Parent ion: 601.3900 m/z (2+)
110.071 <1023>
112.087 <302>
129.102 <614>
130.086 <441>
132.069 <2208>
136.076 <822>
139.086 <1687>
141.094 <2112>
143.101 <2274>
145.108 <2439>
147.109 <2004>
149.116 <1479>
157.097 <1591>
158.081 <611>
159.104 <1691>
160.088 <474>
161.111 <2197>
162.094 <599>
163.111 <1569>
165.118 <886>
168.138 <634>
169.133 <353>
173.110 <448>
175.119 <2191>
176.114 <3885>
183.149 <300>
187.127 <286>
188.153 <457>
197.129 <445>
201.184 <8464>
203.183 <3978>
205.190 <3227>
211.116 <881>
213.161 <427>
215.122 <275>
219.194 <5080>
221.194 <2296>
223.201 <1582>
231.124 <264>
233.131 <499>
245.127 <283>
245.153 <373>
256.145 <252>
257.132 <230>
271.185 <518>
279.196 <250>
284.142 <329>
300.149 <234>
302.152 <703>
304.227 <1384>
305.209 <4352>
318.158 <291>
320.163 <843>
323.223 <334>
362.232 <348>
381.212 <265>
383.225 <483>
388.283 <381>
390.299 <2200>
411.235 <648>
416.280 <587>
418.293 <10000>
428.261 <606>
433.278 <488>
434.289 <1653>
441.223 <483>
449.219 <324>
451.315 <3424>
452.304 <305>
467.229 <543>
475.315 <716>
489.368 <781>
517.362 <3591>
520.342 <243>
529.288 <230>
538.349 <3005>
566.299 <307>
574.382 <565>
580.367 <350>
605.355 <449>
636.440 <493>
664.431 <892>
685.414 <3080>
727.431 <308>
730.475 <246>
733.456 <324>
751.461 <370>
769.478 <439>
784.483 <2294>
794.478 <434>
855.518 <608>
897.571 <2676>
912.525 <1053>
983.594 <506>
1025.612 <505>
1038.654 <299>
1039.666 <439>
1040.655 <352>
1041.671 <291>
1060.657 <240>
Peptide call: (itraq8)-LVFLHLR - 0.75 / anything else - 0.25
Observed mass: 1200.765 Da
Labelled peaks: 110.07 = imm(H), 112.09 = imm(R-NH3), 175.12 = y(1), 390.30 = a(1), 418.29 = b(1), 489.37 = a(2), 517.36 = b(2), 538.35 = y(4), 636.44 = a(3), 664.43 = b(3), 685.41 = y(5), 784.48 = y(6)

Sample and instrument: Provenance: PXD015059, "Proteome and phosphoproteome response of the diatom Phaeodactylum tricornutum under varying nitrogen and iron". The sample was sourced from Phaeodactylum tricornutum. Sample details: material: cells. Protease for the digest: trypsin. Acquired on LTQ Orbitrap Velos.